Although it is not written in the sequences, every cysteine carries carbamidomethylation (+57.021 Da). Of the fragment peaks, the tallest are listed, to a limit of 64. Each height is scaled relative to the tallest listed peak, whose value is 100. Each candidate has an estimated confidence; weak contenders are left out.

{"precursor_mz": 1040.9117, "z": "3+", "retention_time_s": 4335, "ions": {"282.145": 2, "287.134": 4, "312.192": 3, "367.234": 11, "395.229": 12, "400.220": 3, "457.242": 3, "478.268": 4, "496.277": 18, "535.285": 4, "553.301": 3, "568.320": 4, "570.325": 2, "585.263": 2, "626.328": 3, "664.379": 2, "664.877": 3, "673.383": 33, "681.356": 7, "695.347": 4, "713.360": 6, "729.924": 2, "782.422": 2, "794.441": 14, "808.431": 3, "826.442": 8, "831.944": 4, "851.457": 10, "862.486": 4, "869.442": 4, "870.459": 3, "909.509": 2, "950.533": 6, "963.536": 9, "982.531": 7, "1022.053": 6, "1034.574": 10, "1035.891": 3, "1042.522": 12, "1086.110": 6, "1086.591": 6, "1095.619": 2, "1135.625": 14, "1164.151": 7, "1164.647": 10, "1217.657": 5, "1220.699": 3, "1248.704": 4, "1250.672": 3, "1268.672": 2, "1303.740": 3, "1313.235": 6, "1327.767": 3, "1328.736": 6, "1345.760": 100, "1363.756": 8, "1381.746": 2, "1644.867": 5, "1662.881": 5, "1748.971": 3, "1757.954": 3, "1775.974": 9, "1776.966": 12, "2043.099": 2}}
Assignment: (-17.03)-QVAITGQLGVKPQTGNSIPLTATNFRIQGK [99%]
Calculated monoisotopic mass: 3119.7091 Da; Precursor mass error: +1.3 ppm; Intensity explained: 81%; Backbone bonds with an ion: 17 of 29; Protein match: Nuclear factor related to kappa-B-binding protein (NFRKB, Q6P4R8); Protein's organism: Homo sapiens; Order not fixed by the main ion series: Q1-A3, P12-Q13, T14-S17, N24-K30
Assigned peaks:
- 282.15: b3
- 287.13: internal-TGQ
- 312.19: internal-PLT
- 367.23: a4
- 395.23: b4
- 400.22: internal-ITGQ
- 478.27: b5-H2O
- 496.28: b5
- 535.29: b6-H2O
- 553.30: b6
- 568.32: y10^2+
- 585.26: internal-PQTGNS
- 664.38: y12-H2O^2+
- 664.88: y12-NH3^2+
- 673.38: y12^2+
- 681.36: b7
- 729.92: y13^2+
- 794.44: b8
- 831.94: b17^2+
- 851.46: b9
- 862.49: y7
- 909.51: y17^2+
- 950.53: b10
- 963.54: y8
- 1022.05: y19^2+
- 1034.57: y9
- 1086.11: y20^2+
- 1135.63: y10
- 1164.15: y22^2+
- 1164.65: y22^2+ iso1
- 1220.70: y23^2+
- 1248.70: y11
- 1303.74: b13
- 1313.24: y25^2+
- 1328.74: y12-NH3
- 1345.76: y12
- 1363.76: y26^2+
- 1644.87: b17-H2O
- 1662.88: b17
- 1757.95: b18-H2O
- 1775.97: b18
- 1776.97: b18 iso1
- 2043.10: y19

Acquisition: In terms of species, the sample is from Homo sapiens. Sample details: strain: U2OS; treatment: untreated; time: 0 h; extract: His10-SUMO-2 conjugate purification (denaturing). Protease: trypsin. Tandem mass spectra were obtained by HCD.